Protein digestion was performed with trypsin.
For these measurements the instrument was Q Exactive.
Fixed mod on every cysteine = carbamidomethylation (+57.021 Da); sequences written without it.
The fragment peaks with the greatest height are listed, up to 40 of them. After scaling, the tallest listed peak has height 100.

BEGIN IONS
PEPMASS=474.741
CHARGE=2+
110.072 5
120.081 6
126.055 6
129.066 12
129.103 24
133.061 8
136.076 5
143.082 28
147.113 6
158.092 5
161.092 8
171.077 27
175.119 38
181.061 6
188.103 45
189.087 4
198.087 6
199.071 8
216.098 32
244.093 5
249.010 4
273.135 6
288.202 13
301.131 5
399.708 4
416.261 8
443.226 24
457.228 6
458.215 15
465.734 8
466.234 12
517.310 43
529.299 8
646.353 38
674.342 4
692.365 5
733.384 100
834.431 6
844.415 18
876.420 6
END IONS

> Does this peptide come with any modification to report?
No, nothing to report.

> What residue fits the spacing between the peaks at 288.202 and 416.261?
With a residue mass of 128.059, glutamine (Q) matches the gap of 128.059.

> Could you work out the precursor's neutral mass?
947.467 Da; that is (m/z − 1.00728) times 2.

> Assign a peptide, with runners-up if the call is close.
{"NTSETQIR": "99%"}

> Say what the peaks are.
158.092 y1-NH3 | 161.092 int. TS-CO | 171.077 int. TS-H2O | 175.119 y1 | 188.103 a2 | 189.087 int. TS | 198.087 b2-H2O | 199.071 b2-NH3 | 216.098 b2 | 288.202 y2 | 416.261 y3 | 465.734 parent-H2O(2+) | 517.310 y4 | 646.353 y5 | 733.384 y6 | 834.431 y7

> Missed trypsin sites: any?
Zero.

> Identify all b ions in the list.
b2.

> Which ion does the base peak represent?
m/z 733.384 is identified as y6, representing the last 6 residues (SETQIR), charge 1+.

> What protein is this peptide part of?
Imidazoleglycerol-phosphate dehydratase (hisB, Q2SUA4, Burkholderia thailandensis), residues 9 to 16.